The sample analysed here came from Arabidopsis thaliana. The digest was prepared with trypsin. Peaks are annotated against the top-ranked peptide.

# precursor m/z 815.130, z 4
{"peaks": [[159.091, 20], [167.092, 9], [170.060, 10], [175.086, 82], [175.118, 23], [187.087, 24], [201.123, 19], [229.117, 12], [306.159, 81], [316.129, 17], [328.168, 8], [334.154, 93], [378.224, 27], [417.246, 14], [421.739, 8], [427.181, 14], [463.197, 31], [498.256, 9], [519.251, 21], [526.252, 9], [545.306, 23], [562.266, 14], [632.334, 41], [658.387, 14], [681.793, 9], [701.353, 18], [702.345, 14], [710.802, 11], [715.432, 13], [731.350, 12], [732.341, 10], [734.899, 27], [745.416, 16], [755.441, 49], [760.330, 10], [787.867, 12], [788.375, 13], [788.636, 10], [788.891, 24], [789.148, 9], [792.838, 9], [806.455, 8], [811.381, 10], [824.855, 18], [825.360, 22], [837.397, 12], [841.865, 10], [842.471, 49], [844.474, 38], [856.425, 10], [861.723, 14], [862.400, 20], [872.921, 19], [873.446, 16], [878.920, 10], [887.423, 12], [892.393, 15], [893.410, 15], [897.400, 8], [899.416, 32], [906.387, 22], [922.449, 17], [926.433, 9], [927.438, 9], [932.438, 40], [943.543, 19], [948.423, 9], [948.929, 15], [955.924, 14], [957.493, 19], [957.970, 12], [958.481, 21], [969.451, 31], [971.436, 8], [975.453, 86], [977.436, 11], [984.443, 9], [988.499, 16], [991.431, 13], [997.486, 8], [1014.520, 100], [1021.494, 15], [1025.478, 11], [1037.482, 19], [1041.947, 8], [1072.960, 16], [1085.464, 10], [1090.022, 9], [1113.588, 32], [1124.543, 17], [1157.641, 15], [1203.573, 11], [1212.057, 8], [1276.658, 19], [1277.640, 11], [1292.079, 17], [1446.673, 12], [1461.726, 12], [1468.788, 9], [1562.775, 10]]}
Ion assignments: 159.091 imm. W; 175.118 y1; 201.123 int EV-CO; 229.117 int EV; 306.159 a2; 316.129 int WE; 334.154 b2; 378.224 y6++; 417.246 y3; 421.739 y7++; 463.197 b3; 545.306 y4; 562.266 b4; 658.387 y5; 755.441 y6; 842.471 y7; 861.723 y22+++; 899.416 y23+++; 927.438 y16-H2O++; 932.438 y24+++; 957.493 y8; 975.453 y25+++; 991.431 b16++; 997.486 y9-NH3; 1014.520 y9; 1021.494 y18++; 1037.482 y26+++; 1072.960 b17++; 1090.022 y19++; 1113.588 y10; 1212.057 y21++; 1276.658 y11; 1292.079 y22++; 1461.726 y13; 1562.775 y14
Ranked matches:
- FWEVIC[+57.0215]DEHGIDH[+57.0215]TGQYVGDSPLQLER [moderate]
Precursor neutral mass: 3256.491 Da